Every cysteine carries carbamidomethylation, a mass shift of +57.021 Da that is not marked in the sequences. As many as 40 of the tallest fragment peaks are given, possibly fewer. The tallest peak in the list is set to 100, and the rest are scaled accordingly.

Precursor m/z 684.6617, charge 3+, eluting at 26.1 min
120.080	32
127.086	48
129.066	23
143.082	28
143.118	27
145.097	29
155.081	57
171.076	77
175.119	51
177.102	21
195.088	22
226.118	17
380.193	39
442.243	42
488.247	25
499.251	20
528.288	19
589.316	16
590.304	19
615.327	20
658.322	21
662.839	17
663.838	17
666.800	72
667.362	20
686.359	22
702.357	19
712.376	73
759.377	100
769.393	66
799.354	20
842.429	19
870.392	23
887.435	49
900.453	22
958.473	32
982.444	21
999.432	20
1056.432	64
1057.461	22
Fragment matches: no assignments
Shortlist: no reliable match
Measured neutral mass: 2050.963 Da

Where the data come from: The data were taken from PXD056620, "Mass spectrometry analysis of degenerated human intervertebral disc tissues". The sample originates from Homo sapiens. Conditions of this sample: material: intervertebral disc; clinical group: degenerative disc disease. Cleavage enzyme: trypsin. These are HCD spectra acquired on Q Exactive HF.